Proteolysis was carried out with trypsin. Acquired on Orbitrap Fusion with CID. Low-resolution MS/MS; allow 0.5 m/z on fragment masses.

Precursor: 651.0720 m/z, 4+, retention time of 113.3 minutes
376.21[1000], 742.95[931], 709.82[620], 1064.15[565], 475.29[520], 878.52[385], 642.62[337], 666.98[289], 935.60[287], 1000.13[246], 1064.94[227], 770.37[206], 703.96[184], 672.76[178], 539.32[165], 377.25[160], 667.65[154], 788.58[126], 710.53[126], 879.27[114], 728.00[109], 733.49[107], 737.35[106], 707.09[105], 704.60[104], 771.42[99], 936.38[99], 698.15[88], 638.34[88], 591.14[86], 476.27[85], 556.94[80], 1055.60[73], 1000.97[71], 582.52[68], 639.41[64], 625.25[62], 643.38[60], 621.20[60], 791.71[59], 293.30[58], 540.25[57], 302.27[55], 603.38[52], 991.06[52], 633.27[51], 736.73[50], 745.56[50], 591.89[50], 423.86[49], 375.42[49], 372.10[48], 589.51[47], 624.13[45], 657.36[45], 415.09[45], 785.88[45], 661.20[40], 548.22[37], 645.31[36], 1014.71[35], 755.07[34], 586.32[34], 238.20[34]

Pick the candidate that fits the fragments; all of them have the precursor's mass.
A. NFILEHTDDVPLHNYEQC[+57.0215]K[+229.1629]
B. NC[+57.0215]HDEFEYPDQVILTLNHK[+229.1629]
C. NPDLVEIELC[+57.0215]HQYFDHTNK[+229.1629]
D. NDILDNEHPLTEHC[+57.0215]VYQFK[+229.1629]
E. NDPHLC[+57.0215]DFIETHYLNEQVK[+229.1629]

E, that is, NDPHLC[+57.0215]DFIETHYLNEQVK[+229.1629].

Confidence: very strong
Fragment matches:
238.20 y2++
302.27 y3++
376.21 y1
377.25 y1 M+1
423.86 y5++
475.29 y2
476.27 y2 M+1
556.94 b9++
603.38 y3
621.20 b10++
666.98 b16+++
709.82 b17+++
737.35 b6
742.95 b18+++
745.56 y10++
878.52 b14++
935.60 b15++
1000.13 b16++
1064.15 b17++